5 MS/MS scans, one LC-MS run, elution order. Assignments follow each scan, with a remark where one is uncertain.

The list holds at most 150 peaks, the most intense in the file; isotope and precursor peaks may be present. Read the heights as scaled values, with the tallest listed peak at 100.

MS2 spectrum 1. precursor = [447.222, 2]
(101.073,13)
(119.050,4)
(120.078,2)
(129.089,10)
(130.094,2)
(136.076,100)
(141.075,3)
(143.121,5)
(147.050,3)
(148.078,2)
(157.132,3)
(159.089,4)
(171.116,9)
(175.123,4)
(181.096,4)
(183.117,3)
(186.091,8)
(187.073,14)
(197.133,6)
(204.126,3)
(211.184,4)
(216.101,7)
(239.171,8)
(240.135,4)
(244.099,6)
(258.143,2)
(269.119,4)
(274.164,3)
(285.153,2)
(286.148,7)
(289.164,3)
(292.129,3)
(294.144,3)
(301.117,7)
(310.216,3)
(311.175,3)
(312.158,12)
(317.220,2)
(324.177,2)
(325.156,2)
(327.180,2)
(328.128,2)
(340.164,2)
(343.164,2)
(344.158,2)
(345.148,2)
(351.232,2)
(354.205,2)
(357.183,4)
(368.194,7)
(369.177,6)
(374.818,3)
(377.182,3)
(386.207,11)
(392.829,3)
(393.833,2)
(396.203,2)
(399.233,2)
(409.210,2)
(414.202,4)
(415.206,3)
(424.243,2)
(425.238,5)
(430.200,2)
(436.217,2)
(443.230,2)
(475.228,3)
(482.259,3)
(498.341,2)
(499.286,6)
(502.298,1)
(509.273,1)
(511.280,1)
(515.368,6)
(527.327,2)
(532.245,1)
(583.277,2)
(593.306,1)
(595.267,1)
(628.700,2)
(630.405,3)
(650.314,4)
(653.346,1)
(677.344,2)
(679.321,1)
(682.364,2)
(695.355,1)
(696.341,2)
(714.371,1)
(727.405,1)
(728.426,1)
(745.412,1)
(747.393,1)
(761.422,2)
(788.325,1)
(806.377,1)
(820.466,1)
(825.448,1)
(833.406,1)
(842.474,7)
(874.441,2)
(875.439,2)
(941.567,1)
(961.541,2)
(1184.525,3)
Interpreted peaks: none made
ID: unidentified

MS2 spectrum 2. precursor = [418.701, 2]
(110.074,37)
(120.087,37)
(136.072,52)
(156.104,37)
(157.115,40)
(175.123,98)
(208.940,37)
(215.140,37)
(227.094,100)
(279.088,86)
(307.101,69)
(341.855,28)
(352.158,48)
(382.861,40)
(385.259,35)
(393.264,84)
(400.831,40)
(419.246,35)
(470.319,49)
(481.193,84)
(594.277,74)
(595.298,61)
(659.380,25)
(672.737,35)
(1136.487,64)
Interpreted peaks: none made
ID: no reliable match

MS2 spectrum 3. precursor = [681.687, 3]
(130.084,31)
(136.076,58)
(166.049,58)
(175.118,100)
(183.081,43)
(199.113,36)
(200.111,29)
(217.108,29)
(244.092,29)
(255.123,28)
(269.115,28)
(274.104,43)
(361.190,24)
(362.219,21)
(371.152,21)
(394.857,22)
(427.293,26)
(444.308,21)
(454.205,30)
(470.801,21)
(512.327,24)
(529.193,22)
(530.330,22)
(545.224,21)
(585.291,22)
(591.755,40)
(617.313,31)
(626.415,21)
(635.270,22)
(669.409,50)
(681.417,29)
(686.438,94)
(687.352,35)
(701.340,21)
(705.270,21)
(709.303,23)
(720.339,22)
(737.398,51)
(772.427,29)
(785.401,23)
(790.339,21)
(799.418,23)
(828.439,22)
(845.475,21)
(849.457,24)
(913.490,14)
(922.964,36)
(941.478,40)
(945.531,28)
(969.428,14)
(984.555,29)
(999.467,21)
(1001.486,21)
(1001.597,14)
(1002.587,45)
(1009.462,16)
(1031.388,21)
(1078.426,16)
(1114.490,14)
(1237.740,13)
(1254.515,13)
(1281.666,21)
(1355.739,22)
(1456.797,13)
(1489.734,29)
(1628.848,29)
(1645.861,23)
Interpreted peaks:
175.118  y1
274.104  internal TGD
444.308  y3
669.409  y5-NH3
686.438  y5
737.398  y13++
913.490  y17-H2O++
984.555  y8-NH3
1001.597  y8
1355.739  y12-NH3
1456.797  y13-NH3
1628.848  y15-NH3
1645.861  y15
ID: AQPTGDTGSQVTVDELIRR, medium, 65%

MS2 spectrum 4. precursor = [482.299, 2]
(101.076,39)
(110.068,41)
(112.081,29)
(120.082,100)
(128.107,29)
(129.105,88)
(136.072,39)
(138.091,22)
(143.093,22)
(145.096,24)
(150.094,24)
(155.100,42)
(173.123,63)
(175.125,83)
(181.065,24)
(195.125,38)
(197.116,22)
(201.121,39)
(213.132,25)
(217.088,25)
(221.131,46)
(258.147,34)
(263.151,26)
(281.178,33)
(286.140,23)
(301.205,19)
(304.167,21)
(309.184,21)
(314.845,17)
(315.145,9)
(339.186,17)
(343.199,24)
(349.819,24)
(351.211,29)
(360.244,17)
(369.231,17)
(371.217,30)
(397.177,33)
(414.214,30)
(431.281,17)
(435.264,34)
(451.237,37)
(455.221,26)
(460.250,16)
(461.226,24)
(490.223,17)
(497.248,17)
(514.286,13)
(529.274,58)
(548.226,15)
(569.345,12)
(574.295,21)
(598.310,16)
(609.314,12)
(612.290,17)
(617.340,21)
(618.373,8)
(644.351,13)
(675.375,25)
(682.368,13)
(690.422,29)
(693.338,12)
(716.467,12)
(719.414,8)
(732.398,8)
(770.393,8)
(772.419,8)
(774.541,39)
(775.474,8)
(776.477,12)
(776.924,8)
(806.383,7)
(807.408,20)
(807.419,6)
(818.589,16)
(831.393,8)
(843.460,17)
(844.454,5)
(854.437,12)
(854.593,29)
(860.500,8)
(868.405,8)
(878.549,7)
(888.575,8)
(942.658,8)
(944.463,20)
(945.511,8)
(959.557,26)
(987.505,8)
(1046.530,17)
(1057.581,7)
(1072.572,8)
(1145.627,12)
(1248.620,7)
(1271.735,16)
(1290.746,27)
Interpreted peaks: none made
ID: no peptide assigned

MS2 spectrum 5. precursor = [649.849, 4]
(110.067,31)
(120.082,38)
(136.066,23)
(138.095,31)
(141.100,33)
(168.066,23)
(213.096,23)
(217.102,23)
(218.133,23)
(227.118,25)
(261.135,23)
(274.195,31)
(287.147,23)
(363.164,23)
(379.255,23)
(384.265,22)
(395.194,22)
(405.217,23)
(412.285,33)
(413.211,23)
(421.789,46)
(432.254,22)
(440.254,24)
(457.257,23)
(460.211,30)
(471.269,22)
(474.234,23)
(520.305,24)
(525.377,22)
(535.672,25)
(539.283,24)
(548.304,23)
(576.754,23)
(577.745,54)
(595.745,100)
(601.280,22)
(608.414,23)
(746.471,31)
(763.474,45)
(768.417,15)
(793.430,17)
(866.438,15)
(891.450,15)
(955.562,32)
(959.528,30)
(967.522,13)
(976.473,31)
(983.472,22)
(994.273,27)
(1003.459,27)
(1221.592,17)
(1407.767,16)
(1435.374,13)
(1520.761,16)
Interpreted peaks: none made
ID: no peptide assigned

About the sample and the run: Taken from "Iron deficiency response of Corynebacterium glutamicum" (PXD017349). The sample was taken from Corynebacterium glutamicum ATCC 13032. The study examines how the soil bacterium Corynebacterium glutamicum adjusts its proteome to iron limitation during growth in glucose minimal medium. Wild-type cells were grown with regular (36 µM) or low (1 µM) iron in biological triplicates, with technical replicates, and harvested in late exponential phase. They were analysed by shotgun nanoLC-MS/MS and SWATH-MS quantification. The sample: strain: ATCC 13032; genotype: wild type; material: cells; medium: glucose minimal medium; time: late exponential phase; treatment: regular iron; dose: 36 µM iron. Digestion protease: trypsin. Instrument of acquisition: TripleTOF 6600.